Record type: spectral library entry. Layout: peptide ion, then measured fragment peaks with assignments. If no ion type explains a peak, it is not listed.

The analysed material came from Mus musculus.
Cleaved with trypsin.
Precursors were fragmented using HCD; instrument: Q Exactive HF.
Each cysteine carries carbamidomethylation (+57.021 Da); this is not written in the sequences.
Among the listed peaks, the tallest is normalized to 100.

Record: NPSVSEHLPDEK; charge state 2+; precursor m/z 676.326
129.102;100 y1-H2O, 488.234;20 y4, 147.112;13 y1, 276.155;10 y2, 258.145;10 y2-H2O, 212.102;9 b2,
130.086;7 y1-NH3, 102.055;7 imm. E, 281.123;7 b3-H2O, 954.450;6 y8, 195.076;5 b2-NH3, 110.071;5 imm. H,
184.108;4 a2, 601.319;4 y5, 1053.511;4 y9, 1140.546;4 y10
Confidence in the match: very high

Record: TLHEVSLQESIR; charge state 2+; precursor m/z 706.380
110.071;100 imm. H, 931.519;61 y8, 1060.562;58 y9, 832.453;58 y7, 352.197;36 b3, 175.119;31 y1,
481.240;24 b4, 187.144;20 a2, 101.071;16 imm. Q, 102.055;14 imm. E, 215.139;14 b2, 1197.619;12 y10,
599.314;11 y10^2, 348.167;11 internal HEV-H2O, 745.420;10 y6, 158.093;8 y1-NH3, 366.178;8 internal HEV, 375.233;7 y3
Confidence in the match: very high

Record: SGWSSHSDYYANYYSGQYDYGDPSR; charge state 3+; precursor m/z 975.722
136.075;100 imm. Y, 359.203;72 y3, 694.312;26 y6, 1244.513;22 y11, 972.402;21 y8, 809.338;16 y7,
531.249;15 y5, 159.092;14 imm. W, 175.119;13 y1, 1157.482;12 y10, 1355.523;12 b12, 1170.444;12 b10,
186.087;12 internal AN, 1007.383;11 b9, 110.071;9 imm. H, 1407.570;9 y12, 349.149;7 internal YAN, 1241.473;5 b11,
251.103;5 internal YS, 273.119;4 internal SGQ, 989.373;4 b9-H2O, 145.061;4 b2, 341.192;4 y3-H2O, 101.071;3 imm. Q,
436.180;3 internal YSGQ, 327.133;3 internal YY
Confidence in the match: very high

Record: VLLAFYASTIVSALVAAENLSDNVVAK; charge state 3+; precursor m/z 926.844
120.081;100 imm. F, 213.159;93 b2, 129.102;61 y1-H2O, 185.165;60 a2, 136.076;52 imm. Y, 732.385;51 y7,
147.113;49 y1, 326.244;48 b3, 218.149;47 y2, 1230.626;34 y12, 645.354;31 y6, 317.218;29 y3,
959.512;28 y9, 130.086;25 y1-NH3, 845.464;24 y8, 1159.590;23 y11, 530.328;21 y5, 1088.551;21 y10,
397.280;21 b4, 1329.690;21 y13, 228.134;17 internal NL, 778.447;17 b7, 102.055;16 imm. E, 284.196;16 internal ALV,
242.150;14 internal VAA, 298.212;13 internal LLA, 707.411;13 b6, 215.138;12 internal TI, 1212.610;11 y12-H2O, 311.138;11 internal FY,
1061.598;11 b10-H2O, 201.123;10 y2-NH3, 197.128;10 internal TI-H2O, 453.211;10 internal AFYA
Confidence in the match: very high